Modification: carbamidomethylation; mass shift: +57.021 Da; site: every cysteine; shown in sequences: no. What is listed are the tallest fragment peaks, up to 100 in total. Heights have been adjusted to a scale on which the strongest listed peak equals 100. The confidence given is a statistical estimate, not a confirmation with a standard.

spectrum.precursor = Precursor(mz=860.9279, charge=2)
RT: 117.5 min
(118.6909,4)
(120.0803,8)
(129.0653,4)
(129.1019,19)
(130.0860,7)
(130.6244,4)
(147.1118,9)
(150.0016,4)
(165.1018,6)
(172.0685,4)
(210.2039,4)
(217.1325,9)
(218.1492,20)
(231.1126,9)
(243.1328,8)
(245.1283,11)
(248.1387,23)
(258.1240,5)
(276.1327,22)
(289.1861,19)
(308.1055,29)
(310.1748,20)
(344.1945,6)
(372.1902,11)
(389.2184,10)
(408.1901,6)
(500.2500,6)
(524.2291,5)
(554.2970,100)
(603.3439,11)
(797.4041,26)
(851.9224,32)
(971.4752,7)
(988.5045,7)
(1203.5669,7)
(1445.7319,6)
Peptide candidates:
1) QFLESQQEQSNLAAK (0.99)
Modified residues: none
Calculated mass: 1719.8428 Da
Mass error: -0.9 ppm
Share of listed intensity explained: 48%
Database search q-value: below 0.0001
Protein match: RING-type domain-containing protein (TRIADDRAFT_53391, B3RP37)
Order not fixed by the main ion series: Q1-F2, E4-Q6, Q7-Q9, S10-L12
Fragment annotation:
120.0803: imm. F
129.1019: y1-H2O
130.0860: y1-NH3
147.1118: y1
218.1492: y2
243.1328: internal LE
248.1387: a2
258.1240: b2-H2O
276.1327: b2
289.1861: y3
372.1902: b3-NH3
389.2184: b3
500.2500: b4-H2O
603.3439: y6
851.9224: parent-H2O(2+)
971.4752: y9-NH3
988.5045: y9
1445.7319: y13

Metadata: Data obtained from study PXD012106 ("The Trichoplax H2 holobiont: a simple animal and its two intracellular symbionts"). Organism of origin: Trichoplax sp. H2. Enzymatic digestion was performed using trypsin. Fragmentation by HCD; spectra measured on Q Exactive.